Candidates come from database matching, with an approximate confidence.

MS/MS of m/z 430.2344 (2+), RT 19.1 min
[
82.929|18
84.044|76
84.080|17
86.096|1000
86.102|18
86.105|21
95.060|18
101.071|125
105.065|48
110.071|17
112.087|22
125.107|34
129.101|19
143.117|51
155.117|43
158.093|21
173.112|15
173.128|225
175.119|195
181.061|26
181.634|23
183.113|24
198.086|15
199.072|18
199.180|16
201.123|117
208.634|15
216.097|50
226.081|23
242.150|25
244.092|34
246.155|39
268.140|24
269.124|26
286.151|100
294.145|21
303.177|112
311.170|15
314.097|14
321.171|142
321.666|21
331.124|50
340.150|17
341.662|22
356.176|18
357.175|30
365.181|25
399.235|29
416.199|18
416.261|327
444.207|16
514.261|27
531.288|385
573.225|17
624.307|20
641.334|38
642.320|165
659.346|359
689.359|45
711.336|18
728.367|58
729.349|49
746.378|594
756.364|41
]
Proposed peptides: {"LSQDLQR": 0.99}
Modified residues: none; Chemical formula: C35H62N12O13; Cleavages seen: 6 of 6; Observed mass: 858.454 Da
Ion assignments: 175.119 = y1, 303.177 = y2, 416.261 = y3, 531.288 = y4, 659.346 = y5, 746.378 = y6, 201.123 = b2, 444.207 = b4, 158.093 = y1-NH3, 286.151 = y2-NH3, 399.235 = y3-NH3, 514.261 = y4-NH3, 641.334 = y5-H2O, 642.320 = y5-NH3, 321.171 = y5-H2O 2+, 321.666 = y5-NH3 2+, 728.367 = y6-H2O, 729.349 = y6-NH3, 365.181 = y6-NH3 2+, 183.113 = b2-H2O, 311.170 = b3-H2O, 173.128 = a2, 198.086 = int SQ-H2O, 216.097 = int SQ, 242.150 = int LQ, 244.092 = int QD, 331.124 = int SQD, 357.175 = int QDL, 84.044 = imm Q-NH3, 86.096 = imm L/I, 101.071 = imm Q, 112.087 = imm R-NH3

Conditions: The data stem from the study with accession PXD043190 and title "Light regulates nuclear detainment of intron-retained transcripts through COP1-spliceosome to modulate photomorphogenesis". Sample organism: Arabidopsis thaliana. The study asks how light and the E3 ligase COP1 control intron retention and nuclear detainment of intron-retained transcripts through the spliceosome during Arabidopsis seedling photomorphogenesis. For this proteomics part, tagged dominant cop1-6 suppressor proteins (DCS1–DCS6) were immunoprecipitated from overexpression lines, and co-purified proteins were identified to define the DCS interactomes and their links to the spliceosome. The proteins were cleaved with trypsin. The fragmentation method was HCD, and the measurements were made on Orbitrap Fusion.